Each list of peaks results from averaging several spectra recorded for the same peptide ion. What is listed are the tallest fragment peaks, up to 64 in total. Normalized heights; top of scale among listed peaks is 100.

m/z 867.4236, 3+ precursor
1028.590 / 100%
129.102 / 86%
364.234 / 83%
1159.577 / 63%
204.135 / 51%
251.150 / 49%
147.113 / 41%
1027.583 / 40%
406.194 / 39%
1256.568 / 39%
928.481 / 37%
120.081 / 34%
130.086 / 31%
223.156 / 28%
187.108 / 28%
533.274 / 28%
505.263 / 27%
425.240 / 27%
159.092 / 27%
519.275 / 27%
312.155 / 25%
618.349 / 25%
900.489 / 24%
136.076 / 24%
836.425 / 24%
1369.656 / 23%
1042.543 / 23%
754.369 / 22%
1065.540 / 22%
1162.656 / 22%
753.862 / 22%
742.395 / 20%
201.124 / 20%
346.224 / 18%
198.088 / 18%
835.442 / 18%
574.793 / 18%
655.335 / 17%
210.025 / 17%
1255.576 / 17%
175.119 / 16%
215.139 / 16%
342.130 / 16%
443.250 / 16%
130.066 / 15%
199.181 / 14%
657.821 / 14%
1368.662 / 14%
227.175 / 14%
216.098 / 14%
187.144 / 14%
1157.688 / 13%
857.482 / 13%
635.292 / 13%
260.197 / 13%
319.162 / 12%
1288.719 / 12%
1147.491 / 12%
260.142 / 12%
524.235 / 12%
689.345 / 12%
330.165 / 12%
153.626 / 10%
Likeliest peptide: RPNLFNWHM[Oxidation]TQPDESILVSDGK - highly likely
Protein: Outer-membrane lipoprotein carrier protein (lolA, P61316); Location: 64-85; Protein's organism: Escherichia coli; Stretches of unproven order: R1-N6, M9-Q11, P12-I16
Fragment assignments:
129.10 → y1-18
1159.58 → y11
204.14 → y2
147.11 → y1
406.19 → y4
928.48 → b7
120.08 → Imm-F
130.09 → y1-17
187.11 → y2-17
533.27 → b8^2
505.26 → y5
159.09 → Imm-W
312.16 → int(ESI-18)
618.35 → y6
900.49 → a7
1065.54 → b8
742.40 → b6
655.34 → int(PDESIL)
342.13 → int(PDE)
443.25 → int(ESIL)
319.16 → y3
330.17 → int(ESI)

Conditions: The analysed material came from Escherichia coli. MS/MS fragmentation: HCD.